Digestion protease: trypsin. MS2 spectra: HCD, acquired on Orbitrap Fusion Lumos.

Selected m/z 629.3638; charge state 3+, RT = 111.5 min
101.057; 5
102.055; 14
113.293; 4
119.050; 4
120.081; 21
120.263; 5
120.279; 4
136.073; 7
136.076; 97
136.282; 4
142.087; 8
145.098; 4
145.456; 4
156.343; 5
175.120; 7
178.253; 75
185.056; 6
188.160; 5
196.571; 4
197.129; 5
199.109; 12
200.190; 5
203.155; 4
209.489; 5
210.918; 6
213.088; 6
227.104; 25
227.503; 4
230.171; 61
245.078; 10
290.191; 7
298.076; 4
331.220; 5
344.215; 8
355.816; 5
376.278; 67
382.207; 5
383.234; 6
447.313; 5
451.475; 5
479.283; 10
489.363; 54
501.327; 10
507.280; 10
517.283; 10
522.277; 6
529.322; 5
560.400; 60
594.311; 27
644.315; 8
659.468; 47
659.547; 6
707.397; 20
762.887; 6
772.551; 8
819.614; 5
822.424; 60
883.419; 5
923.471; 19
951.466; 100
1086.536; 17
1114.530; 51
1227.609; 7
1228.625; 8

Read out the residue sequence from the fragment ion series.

Charge 3+ and m/z 629.3638 put the neutral mass of the precursor at 1885.070 Da.

y series, C-terminal end first, starting from the mass of water plus a proton (19.018):
y1 376.278: +357.260 = K(+229.16)
y2 489.363: +113.085 = L/I
y3 560.400: +71.037 = A
y4 659.468: +99.068 = V
y5 772.551: +113.083 = L/I
Gap from the last y ion to MH+: 1113.53 = a gap that this step does not resolve

b ladder, starting at 1.007 for a proton, read from the N-terminus:
b1 344.215: +343.208 = N with the terminal +229.16
b2 507.280: +163.065 = Y
b3 594.311: +87.031 = S
b4 707.397: +113.086 = L/I
b5 822.424: +115.027 = D
b6 951.466: +129.042 = E
b7 1114.530: +163.064 = Y
b8 1227.609: +113.079 = L/I

Record: peptide (tmt)-NYSLDEYIVALK(tmt), matched; mass 1885.060 Da, calculated. Caveat: nothing in these steps tells L from I.

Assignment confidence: almost certain, 99%
Identified fragments:
imm. E: 102.06
imm. Y: 136.08
intact tag: 230.17
internal-DE: 245.08
b1: 344.22
y1: 376.28
a2: 479.28
y2: 489.36
b2: 507.28
y3: 560.40
b3: 594.31
y4: 659.47
b4: 707.40
y5: 772.55
b5: 822.42
a6: 923.47
b6: 951.47
a7: 1086.54
b7: 1114.53
b8: 1227.61